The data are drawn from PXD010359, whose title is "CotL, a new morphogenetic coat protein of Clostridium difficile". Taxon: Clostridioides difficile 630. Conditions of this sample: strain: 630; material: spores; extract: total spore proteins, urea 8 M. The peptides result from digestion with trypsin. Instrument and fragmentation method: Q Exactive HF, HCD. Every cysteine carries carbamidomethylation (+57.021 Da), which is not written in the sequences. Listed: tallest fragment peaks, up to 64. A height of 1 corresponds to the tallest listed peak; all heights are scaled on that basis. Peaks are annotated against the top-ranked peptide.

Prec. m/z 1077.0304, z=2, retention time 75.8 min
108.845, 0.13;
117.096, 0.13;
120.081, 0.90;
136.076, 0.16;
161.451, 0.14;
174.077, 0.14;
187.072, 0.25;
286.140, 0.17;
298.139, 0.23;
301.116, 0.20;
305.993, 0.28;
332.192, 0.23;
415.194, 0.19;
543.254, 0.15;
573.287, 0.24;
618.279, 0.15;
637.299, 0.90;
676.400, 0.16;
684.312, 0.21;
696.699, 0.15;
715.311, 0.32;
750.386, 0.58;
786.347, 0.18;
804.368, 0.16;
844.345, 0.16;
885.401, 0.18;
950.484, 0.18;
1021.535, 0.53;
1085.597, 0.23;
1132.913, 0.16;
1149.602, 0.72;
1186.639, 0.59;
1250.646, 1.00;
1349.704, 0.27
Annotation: 332.192 -> y4 | 637.299 -> y7 | 750.386 -> y8 | 950.484 -> y10 | 1021.535 -> y11 | 1149.602 -> y13 | 1250.646 -> y14 | 1349.704 -> y15 | 187.072 -> b2 | 286.140 -> b3 | 618.279 -> b7 | 1085.597 -> y13-CH4SO | 1186.639 -> y14-CH4SO | 415.194 -> b4-H2O | 543.254 -> b6-H2O | 715.311 -> b8-H2O | 786.347 -> b9-H2O | 885.401 -> b10-H2O | 301.116 -> internal-AGGD | 120.081 -> immonium F
Candidates, best first: {"EGVFAGGDAVTGAATVISAM(ox)GAGK": "90%"}
Modifications: oxidation on M20; Chemical formula: C91H149N25O33S; Error: -0.4 ppm; Explained intensity: 76%; Bond coverage: 11 of 23; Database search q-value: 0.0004; Species: Clostridioides difficile; Observed mass: 2152.046 Da; Order taken from the database: E1-G2, F4-G7, D8-A9, G12-A13, T15-V16, S18-M20, G21-K24